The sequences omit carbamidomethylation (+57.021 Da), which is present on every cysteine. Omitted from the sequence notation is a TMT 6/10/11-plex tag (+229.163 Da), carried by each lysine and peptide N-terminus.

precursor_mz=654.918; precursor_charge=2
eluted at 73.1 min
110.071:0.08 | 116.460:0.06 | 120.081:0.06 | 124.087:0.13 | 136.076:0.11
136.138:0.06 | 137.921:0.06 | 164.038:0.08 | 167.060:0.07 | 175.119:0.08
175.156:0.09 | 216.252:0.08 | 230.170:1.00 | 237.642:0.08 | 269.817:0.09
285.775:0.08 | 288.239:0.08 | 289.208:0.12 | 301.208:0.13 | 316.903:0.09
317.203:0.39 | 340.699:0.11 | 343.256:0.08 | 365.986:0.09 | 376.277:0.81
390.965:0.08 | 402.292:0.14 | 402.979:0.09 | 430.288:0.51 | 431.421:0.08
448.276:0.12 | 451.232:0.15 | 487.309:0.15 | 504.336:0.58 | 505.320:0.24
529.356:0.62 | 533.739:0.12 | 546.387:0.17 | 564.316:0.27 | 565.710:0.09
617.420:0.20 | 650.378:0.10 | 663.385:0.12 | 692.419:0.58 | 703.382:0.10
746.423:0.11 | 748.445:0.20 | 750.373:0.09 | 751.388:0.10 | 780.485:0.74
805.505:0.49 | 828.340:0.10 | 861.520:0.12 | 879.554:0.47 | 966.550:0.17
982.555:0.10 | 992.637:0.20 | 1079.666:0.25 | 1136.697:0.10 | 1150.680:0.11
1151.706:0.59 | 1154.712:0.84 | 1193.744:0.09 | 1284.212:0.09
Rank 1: SIVYIQK
Estimated confidence: near certain, 99%
Other contenders: none
PTMs: only the fixed ones | Explained intensity: 52% | Bonds covered: 6 of 6 | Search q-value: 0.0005 | From protein: BD-FAE-like domain-containing protein (AFMID, A0ABI7ZWC9) | Location: 143-149 | Neutral mass: 1307.821 Da | Residues the ladder does not order: none
Fragment annotation:
110.071:0.08 (?) | 116.460:0.06 (?) | 120.081:0.06 (?) | 124.087:0.13 (?) | 136.076:0.11 (imm Y)
136.138:0.06 (?) | 137.921:0.06 (?) | 164.038:0.08 (?) | 167.060:0.07 (?) | 175.119:0.08 (?)
175.156:0.09 (?) | 216.252:0.08 (?) | 230.170:1.00 (intact tag) | 237.642:0.08 (?) | 269.817:0.09 (?)
285.775:0.08 (?) | 288.239:0.08 (?) | 289.208:0.12 (a1) | 301.208:0.13 (?) | 316.903:0.09 (?)
317.203:0.39 (b1) | 340.699:0.11 (?) | 343.256:0.08 (?) | 365.986:0.09 (?) | 376.277:0.81 (y1)
390.965:0.08 (?) | 402.292:0.14 (a2) | 402.979:0.09 (?) | 430.288:0.51 (b2) | 431.421:0.08 (?)
448.276:0.12 (?) | 451.232:0.15 (?) | 487.309:0.15 (y2-NH3) | 504.336:0.58 (y2) | 505.320:0.24 (?)
529.356:0.62 (b3) | 533.739:0.12 (?) | 546.387:0.17 (?) | 564.316:0.27 (?) | 565.710:0.09 (?)
617.420:0.20 (y3) | 650.378:0.10 (?) | 663.385:0.12 (?) | 692.419:0.58 (b4) | 703.382:0.10 (?)
746.423:0.11 (?) | 748.445:0.20 (?) | 750.373:0.09 (?) | 751.388:0.10 (?) | 780.485:0.74 (y4)
805.505:0.49 (b5) | 828.340:0.10 (?) | 861.520:0.12 (?) | 879.554:0.47 (y5) | 966.550:0.17 (?)
982.555:0.10 (?) | 992.637:0.20 (y6) | 1079.666:0.25 (?) | 1136.697:0.10 (?) | 1150.680:0.11 (?)
1151.706:0.59 (?) | 1154.712:0.84 (?) | 1193.744:0.09 (?) | 1284.212:0.09 (?)

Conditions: Species: Felis catus. Experimental condition: material: kidney medulla. Enzyme: trypsin. MS used: Orbitrap Fusion Lumos.